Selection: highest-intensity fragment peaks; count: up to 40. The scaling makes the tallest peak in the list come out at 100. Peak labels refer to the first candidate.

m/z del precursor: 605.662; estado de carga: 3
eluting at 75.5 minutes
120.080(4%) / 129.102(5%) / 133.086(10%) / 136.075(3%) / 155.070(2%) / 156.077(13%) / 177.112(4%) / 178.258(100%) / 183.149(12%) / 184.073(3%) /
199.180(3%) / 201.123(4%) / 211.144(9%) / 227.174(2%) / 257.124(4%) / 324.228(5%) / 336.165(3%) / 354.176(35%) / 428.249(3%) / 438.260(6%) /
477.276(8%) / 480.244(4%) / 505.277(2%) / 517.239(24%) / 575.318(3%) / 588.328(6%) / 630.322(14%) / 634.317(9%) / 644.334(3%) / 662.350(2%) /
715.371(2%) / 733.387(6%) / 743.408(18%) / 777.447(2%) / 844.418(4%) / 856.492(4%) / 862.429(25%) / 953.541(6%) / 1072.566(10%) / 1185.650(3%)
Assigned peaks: {"y1+": 156.077, "y2+": 257.124, "y3+": 354.176, "y4+": 517.239, "y5+": 630.322, "y6+": 743.408, "y7+": 856.492, "y8+": 953.541, "y8++": 477.276, "b4+": 428.249, "b5+": 575.318, "b6+": 662.350, "b7+": 733.387, "b8+": 862.429, "b9++": 480.244, "b10+": 1072.566, "b11+": 1185.650, "y3-H2O+": 336.165, "b6-H2O+": 644.334, "b7-H2O+": 715.371, "b8-H2O+": 844.418, "a2+": 201.123, "internal PL-CO": 183.149, "internal LL-CO": 199.180, "internal PL": 211.144, "internal LL": 227.174, "internal PLL": 324.228, "Imm-F": 120.080, "Imm-Y": 136.075}
Plausible peptides:
#1 DLKAFSAEPLLIYPTH (0.99)
Molecular formula: C86H131N19O24
Matched intensity: 61%
Cleavages seen: 12 of 15
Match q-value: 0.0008
From protein: Procollagen galactosyltransferase 2 (COLGALT2, Q8IYK4)
Protein's organism: Homo sapiens

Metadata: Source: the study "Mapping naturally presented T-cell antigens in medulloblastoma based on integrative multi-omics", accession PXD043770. Origin (species): Homo sapiens. Experimental condition: material: brain tumor tissue; clinical group: medulloblastoma; extract: HLA class II immunoprecipitation (Tü39 and L243). The experiment did not involve protease digestion of the sample. These are HCD spectra acquired on Orbitrap Fusion Lumos.